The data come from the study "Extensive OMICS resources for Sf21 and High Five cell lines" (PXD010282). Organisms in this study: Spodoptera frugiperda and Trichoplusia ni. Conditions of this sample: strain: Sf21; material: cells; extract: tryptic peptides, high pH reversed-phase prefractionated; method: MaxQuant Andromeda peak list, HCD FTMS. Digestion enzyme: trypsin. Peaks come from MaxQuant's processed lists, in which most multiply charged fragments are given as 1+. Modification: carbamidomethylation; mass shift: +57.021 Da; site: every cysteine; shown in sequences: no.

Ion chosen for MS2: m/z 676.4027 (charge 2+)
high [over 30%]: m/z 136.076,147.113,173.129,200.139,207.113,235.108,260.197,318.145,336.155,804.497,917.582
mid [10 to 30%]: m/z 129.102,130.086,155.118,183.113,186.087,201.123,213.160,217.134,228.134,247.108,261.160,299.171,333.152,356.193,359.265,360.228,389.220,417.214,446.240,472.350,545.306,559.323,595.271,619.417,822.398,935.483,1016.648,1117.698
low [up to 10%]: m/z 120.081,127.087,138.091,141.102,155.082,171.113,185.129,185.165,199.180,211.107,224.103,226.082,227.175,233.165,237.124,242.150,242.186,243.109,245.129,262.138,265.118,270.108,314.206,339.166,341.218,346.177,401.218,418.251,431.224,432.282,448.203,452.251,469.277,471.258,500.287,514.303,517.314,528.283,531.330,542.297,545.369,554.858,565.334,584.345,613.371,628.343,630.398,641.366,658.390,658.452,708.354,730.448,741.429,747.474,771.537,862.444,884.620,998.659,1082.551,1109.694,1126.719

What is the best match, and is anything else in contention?
AYTVLGQFLVLK, probability 99%

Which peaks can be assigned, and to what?
207.11 a2, 318.15 b3-H2O, 136.08 immonium Y, 235.11 b2, 173.13 int. TV-CO, 804.50 y7, 336.16 b3, 917.58 y8, 147.11 y1, 260.20 y2, 446.24 int. LGQF, 389.22 int. QFL, 201.12 int. TV, 129.10 y1-H2O, 359.27 y3, 183.11 int. TV-H2O, 417.21 b4-H2O, 130.09 y1-NH3, 261.16 int. FL, 299.17 int. LGQ, 186.09 int. GQ, 247.11 int. YT-H2O, 213.16 int. VL, 360.23 int. FLV, 619.42 y5, 472.35 y4, 1016.65 y9, 1117.70 y10, 120.08 immonium F, 185.17 int. VL-CO, 265.12 int. YT, 314.21 int. TVL, 233.17 int. FL-CO, 242.19 y2-H2O, 747.47 y6, 730.45 y6-NH3, 862.44 b8-H2O, 237.12 int. YT-CO, 171.11 int. LG

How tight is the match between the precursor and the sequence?
m/z (calc) = 676.4028; error = -0.2 ppm.

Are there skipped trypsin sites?
No missed cleavages.